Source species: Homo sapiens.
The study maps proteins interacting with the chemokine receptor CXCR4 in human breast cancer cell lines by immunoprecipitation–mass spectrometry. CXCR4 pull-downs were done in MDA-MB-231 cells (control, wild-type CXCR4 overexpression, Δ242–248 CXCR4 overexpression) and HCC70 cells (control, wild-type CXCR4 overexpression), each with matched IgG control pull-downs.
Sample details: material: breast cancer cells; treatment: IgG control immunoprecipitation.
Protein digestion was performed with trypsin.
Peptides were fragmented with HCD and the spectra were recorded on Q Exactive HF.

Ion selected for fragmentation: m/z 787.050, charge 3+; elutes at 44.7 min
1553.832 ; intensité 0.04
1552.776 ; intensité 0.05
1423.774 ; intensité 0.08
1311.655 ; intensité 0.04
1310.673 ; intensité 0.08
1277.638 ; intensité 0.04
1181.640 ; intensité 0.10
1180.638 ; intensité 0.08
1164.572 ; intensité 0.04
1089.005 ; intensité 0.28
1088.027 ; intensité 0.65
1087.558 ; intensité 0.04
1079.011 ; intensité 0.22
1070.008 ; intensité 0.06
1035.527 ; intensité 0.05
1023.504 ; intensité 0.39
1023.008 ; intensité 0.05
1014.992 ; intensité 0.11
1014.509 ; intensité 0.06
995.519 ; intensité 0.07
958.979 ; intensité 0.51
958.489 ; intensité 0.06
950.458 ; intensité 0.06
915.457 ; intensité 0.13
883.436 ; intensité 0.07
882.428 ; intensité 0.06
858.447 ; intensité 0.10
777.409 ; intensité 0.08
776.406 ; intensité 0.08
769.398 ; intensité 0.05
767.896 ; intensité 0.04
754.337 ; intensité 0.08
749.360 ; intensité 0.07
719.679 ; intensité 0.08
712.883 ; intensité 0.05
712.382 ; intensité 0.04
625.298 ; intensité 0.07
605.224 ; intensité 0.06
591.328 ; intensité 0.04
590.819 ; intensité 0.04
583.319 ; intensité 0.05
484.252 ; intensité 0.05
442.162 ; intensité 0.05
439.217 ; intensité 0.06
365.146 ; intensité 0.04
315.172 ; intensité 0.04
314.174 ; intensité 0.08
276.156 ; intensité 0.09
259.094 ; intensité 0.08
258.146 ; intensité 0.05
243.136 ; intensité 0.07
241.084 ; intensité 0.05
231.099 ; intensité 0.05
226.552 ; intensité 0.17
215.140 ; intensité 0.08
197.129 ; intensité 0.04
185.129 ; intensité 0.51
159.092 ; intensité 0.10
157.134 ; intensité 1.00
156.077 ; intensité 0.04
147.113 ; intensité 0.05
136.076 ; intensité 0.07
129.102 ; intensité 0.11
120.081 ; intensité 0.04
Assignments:
| m/z | ion |
|---|---|
| 147.11 | y1 +K |
| 276.16 | y2 +E |
| 439.22 | y3 +Y |
| 625.30 | y4 +W |
| 754.34 | y5 +E |
| 882.43 | y6 +K |
| 995.52 | y7 +I |
| 1180.64 | y9 +GK |
| 590.82 | y9^2 |
| 776.41 | y12^2 +ELE |
| 915.46 | y14^2 +N[+0.9840]Y |
| 958.98 | y15^2 +S |
| 1023.50 | y16^2 +E |
| 1088.03 | y17^2 +E |
| 185.13 | b2 +AL |
| 314.17 | b3 +E |
| 129.10 | y1-18 |
| 258.15 | y2-18 |
| 767.90 | y12-17^2 |
| 950.46 | y15-17^2 |
| 1014.99 | y16-17^2 |
| 1079.01 | y17-18^2 |
| 157.13 | a2 |
| 215.14 | int LE-28 |
| 231.10 | int EE-28 |
| 241.08 | int EE-18 |
| 243.14 | int LE |
| 259.09 | int EE |
| 136.08 | immonium Y |
| 159.09 | immonium W |
| 883.44 | y6 isotope |
| 1181.64 | y9 isotope |
ID: ALEESN[+0.9840]YELEGKIKEWYEK
Assignment confidence: 65%
Also possible: none in contention
Observed mass: 2358.128 Da